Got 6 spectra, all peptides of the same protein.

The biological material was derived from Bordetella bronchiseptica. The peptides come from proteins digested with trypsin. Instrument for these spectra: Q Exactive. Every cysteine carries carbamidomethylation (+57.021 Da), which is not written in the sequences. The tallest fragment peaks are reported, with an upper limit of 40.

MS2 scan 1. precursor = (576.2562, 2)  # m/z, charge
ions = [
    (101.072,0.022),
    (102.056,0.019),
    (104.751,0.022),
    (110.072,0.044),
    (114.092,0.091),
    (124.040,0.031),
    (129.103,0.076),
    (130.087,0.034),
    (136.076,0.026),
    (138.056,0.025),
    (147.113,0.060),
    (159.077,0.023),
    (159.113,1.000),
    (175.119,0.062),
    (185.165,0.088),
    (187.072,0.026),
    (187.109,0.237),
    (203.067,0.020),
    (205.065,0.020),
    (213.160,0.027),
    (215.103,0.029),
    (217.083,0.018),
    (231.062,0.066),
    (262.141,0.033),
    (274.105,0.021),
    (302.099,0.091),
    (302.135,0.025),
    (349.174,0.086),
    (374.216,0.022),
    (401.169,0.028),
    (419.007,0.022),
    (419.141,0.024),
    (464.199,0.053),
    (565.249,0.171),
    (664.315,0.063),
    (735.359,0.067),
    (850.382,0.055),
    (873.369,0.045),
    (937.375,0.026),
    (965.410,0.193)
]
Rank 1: SVDDAVTDSDK
Chance of being right: 0.99
Fragment ions:
129.10	y1-H2O
130.09	y1-NH3
147.11	y1
159.08	internal DA-CO
159.11	a2
187.07	internal DA
187.11	b2
203.07	internal DS
215.10	internal VD
217.08	internal TD
231.06	internal DD
262.14	y2
302.10	internal DDA
302.14	b3
349.17	y3
401.17	internal VDDA
419.14	internal TDSD
464.20	y4
565.25	y5
664.32	y6
735.36	y7
850.38	y8
965.41	y9

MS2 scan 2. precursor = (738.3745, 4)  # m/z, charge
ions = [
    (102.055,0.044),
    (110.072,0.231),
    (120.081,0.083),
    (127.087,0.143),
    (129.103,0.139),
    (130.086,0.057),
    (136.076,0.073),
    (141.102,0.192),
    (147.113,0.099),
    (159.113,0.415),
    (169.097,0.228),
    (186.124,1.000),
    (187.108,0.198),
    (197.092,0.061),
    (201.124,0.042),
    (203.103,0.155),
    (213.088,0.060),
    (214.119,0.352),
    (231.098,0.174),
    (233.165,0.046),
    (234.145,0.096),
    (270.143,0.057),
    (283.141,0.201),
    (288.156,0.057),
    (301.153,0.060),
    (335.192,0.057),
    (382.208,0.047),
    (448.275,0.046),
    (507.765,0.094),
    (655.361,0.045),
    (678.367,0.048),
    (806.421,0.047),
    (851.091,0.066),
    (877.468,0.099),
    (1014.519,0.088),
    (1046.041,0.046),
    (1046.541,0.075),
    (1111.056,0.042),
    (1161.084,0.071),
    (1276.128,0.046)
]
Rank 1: NVSVTETEAEQARPEPVVHAQTELTSK
Chance of being right: 0.99
Fragment ions:
102.06	Imm-E
110.07	Imm-H
129.10	y1-H2O
130.09	y1-NH3
147.11	y1
159.11	internal VS-CO
169.10	internal VS-H2O
186.12	a2
187.11	internal VS
197.09	b2-NH3
201.12	internal VT
203.10	internal TE-CO
213.09	internal TE-H2O
214.12	b2
231.10	internal TE
234.15	y2
270.14	internal SVT-H2O
283.14	b3-H2O
288.16	internal SVT
301.15	b3
335.19	y3
382.21	b4-H2O
448.28	y4
507.77	y9++
655.36	y12++
678.37	y6
806.42	y7
851.09	y23+++
877.47	y8
1014.52	y9
1046.04	y19++
1046.54	y19++ isotope
1161.08	y21++
1276.13	y23++

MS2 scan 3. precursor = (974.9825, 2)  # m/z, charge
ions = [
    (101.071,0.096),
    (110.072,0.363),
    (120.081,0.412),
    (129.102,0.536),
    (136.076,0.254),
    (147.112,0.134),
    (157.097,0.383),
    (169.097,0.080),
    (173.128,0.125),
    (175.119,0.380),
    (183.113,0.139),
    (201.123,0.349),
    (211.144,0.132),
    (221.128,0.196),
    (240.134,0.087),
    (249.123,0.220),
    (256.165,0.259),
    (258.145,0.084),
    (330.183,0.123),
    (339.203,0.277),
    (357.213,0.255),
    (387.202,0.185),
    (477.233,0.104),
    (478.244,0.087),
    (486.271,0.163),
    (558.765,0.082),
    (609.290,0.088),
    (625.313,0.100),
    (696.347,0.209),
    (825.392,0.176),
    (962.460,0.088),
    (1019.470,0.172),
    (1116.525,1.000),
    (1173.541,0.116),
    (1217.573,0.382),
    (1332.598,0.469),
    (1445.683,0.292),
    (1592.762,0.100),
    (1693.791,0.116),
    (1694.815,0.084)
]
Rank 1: GVVTFLDTPGHEAFTAMR
Chance of being right: 0.99
Fragment ions:
110.07	Imm-H
120.08	Imm-F
129.10	a2
157.10	b2
173.13	internal VT-CO
175.12	y1
183.11	internal VT-H2O
201.12	internal VT
221.13	internal TF-CO
249.12	internal TF
256.17	b3
339.20	b4-H2O
357.21	b4
477.23	internal TFLD
478.24	y4
486.27	b5-H2O
558.77	y10++
609.29	y11++
625.31	y5
696.35	y6
825.39	y7
962.46	y8
1019.47	y9
1116.53	y10
1217.57	y11
1332.60	y12
1445.68	y13
1592.76	y14
1693.79	y15

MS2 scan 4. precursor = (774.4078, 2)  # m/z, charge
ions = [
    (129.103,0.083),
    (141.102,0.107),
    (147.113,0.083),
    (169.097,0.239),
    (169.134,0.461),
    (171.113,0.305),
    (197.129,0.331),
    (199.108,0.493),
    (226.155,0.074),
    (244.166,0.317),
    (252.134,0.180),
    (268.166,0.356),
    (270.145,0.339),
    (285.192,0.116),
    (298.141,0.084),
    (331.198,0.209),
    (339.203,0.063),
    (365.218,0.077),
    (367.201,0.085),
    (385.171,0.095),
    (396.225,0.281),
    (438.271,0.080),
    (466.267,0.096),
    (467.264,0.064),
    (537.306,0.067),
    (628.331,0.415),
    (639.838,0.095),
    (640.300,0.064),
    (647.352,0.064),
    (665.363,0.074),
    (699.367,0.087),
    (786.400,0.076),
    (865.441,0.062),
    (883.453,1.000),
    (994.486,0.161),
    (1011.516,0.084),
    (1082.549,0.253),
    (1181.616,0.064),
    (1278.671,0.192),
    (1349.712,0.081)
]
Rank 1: TPAPVAQPSAPAESPK
Chance of being right: 0.99
Fragment ions:
129.10	y1-H2O
141.10	internal PA-CO
147.11	y1
169.10	internal PA
169.13	internal PV-CO
171.11	a2
197.13	internal PV
199.11	b2
226.16	y2-H2O
244.17	y2
252.13	b3-H2O
268.17	internal APV
270.15	b3
298.14	internal PAE
331.20	y3
339.20	a4
365.22	internal PAPV
367.20	b4
385.17	internal PAES
396.23	internal PVAQ
438.27	a5
466.27	b5
537.31	b6
628.33	y6
639.84	y13++
647.35	b7-H2O
665.36	b7
699.37	y7
786.40	y8
865.44	y9-H2O
883.45	y9
994.49	y10-NH3
1011.52	y10
1082.55	y11
1181.62	y12
1278.67	y13
1349.71	y14

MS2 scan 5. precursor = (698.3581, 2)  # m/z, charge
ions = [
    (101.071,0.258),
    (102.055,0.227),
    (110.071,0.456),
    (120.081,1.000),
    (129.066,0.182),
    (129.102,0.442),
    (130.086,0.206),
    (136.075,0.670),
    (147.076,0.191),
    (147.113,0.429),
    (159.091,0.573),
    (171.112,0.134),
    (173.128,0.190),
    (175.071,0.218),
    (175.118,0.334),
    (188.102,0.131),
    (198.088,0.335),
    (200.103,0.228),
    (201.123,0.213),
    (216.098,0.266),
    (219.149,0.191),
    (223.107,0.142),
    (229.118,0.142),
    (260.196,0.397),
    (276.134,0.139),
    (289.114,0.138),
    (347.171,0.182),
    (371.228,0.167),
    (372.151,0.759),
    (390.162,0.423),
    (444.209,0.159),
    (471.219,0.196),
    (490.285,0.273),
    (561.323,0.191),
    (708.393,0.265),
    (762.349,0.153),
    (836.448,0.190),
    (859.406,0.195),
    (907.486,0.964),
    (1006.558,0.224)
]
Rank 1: SSNTVAQFATELK
Chance of being right: 0.99
Fragment ions:
101.07	Imm-Q
102.06	Imm-E
120.08	Imm-F
129.10	y1-H2O
130.09	y1-NH3
147.08	a2
147.11	y1
171.11	internal VA
173.13	internal TV-CO
175.07	b2
188.10	internal NT-CO
198.09	internal NT-H2O
200.10	internal AQ
201.12	internal TV
216.10	internal NT
260.20	y2
276.13	internal QF
289.11	b3
347.17	internal AQF
371.23	y3-H2O
372.15	b4-H2O
390.16	b4
471.22	b5-H2O
490.29	y4
561.32	y5
708.39	y6
836.45	y7
907.49	y8
1006.56	y9

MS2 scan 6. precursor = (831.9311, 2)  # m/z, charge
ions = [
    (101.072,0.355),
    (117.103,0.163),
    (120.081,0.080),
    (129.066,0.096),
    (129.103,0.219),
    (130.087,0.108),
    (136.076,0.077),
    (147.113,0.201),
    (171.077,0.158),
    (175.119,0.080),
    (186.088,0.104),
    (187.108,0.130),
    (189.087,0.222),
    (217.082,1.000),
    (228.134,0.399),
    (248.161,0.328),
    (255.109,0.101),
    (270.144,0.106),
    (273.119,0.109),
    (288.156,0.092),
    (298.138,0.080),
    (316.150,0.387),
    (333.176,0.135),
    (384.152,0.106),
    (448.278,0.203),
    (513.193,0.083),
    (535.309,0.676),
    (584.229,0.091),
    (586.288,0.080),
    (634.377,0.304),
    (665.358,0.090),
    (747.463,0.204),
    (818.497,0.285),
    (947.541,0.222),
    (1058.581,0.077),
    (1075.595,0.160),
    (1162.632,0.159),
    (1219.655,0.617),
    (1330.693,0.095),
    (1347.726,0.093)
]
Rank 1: TDVQGSQEALVSSLTK
Chance of being right: 0.99
Fragment ions:
101.07	Imm-Q
129.10	y1-H2O
130.09	y1-NH3
147.11	y1
186.09	internal QG
187.11	internal VS
189.09	a2
217.08	b2
228.13	internal VQ
248.16	y2
255.11	internal QGS-H2O
273.12	internal QGS
288.16	a3
298.14	b3-H2O
316.15	b3
448.28	y4
535.31	y5
634.38	y6
665.36	y13-H2O++
747.46	y7
818.50	y8
947.54	y9
1058.58	y10-NH3
1075.60	y10
1162.63	y11
1219.66	y12
1330.69	y13-NH3

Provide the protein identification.
Translation initiation factor IF-2 (infB, Q7WHG2).

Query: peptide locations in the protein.
SSNTVAQFATELK (2-14), SVDDAVTDSDK (33-43), NVSVTETEAEQARPEPVVHAQTELTSK (210-236), TPAPVAQPSAPAESPK (237-252), GVVTFLDTPGHEAFTAMR (547-564), TDVQGSQEALVSSLTK (803-818).

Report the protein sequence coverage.
10% of the sequence (101 out of 997 residues).